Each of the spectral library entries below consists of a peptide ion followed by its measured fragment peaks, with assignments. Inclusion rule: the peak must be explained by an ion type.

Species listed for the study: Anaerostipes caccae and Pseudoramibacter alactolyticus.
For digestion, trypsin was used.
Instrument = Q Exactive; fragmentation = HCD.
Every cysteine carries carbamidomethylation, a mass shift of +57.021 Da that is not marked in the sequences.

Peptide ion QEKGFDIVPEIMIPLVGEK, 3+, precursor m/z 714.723
147.112,12.8 [y1]
333.179,9.2 [y3]
340.188,24.2 [int PEI]
471.229,19.2 [int PEIM]
496.277,9.6 [int PLVGE]
642.384,100.0 [y6]
688.301,12.8 [b6-17]
705.326,16.1 [b6]
755.466,21.6 [y7]
800.392,10.8 [b7-18]
801.383,15.4 [b7-17]
818.407,23.1 [b7]
886.514,35.0 [y8]
899.467,26.8 [b8-18]
900.452,22.1 [b8-17]
917.468,25.2 [b8]
999.596,41.6 [y9]
1128.626,12.7 [y10]
1225.709,32.3 [y11]
Probability: 0.99